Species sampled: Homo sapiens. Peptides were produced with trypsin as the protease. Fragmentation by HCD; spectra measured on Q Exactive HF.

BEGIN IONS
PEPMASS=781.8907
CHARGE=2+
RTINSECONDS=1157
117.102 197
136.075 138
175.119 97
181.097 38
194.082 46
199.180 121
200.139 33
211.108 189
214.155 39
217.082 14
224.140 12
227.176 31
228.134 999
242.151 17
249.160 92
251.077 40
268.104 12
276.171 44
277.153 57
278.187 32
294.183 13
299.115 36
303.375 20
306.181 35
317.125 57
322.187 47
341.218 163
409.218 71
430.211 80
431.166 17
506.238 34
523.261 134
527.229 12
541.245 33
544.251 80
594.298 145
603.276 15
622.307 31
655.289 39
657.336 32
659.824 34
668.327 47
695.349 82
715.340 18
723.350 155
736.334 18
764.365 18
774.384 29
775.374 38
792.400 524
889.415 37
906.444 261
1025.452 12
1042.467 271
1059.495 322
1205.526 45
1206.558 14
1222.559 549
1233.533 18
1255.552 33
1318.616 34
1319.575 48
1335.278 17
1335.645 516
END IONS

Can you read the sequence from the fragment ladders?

At charge 2+, a precursor m/z of 781.8907 gives a neutral mass of 1561.767 Da.

y-ion series, C-terminus onward, starting at 19.018 (water plus a proton):
y1 175.119: +156.101 = R
y2 322.187: +147.068 = F
y3 409.218: +87.031 = S
y4 523.261: +114.043 = N
y5 594.298: +71.037 = A
y6 695.349: +101.051 = T
y7 792.400: +97.051 = P
y8 906.444: +114.044 = N
y9 1059.495: +153.051 = H(+15.99)
y10 1222.559: +163.064 = Y
y11 1335.645: +113.086 = L/I
Delta mass, final y ion to intact peptide (MH+): 227.13 = maybe A + R, or L/I + N, or Q + V; order not shown

Take a proton (1.007) as the start and read the b series from the N-terminus:
b2 228.134: +227.127 = maybe A + R, or L/I + N, or Q + V; order not shown
b3 341.218: +113.084 = L/I
b5 657.336: +316.118 = maybe C(+57.02) + R; order not shown

Result: {227.127}LYH[Oxidation]NPTANSFR, incomplete where a mass is shown. Any L could be I.

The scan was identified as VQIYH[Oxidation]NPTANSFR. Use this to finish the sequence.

- VQ: calculated 227.127, observed 227.127
The peptide's calculated mass is 1561.764 Da.

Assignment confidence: 90%
Assignments:
* 175.12 = y1
* 322.19 = y2
* 409.22 = y3
* 523.26 = y4
* 594.30 = y5
* 695.35 = y6
* 792.40 = y7
* 906.44 = y8
* 1059.50 = y9
* 1222.56 = y10
* 1335.65 = y11
* 668.33 = y11++
* 228.13 = b2
* 341.22 = b3
* 657.34 = b5
* 506.24 = y4-NH3
* 774.38 = y7-H2O
* 775.37 = y7-NH3
* 889.42 = y8-NH3
* 1042.47 = y9-NH3
* 1205.53 = y10-NH3
* 603.28 = y10-NH3++
* 1318.62 = y11-NH3
* 723.35 = y12-H2O++
* 211.11 = b2-NH3
* 200.14 = a2
* 214.16 = internal QI-CO
* 242.15 = internal QI
* 249.16 = internal IY-CO
* 268.10 = internal H[Oxidation]N
* 277.15 = internal IY
* 317.13 = internal YH[Oxidation]
* 430.21 = internal IYH[Oxidation]
* 431.17 = internal YH[Oxidation]N
* 544.25 = internal IYH[Oxidation]N
* 136.08 = imm. Y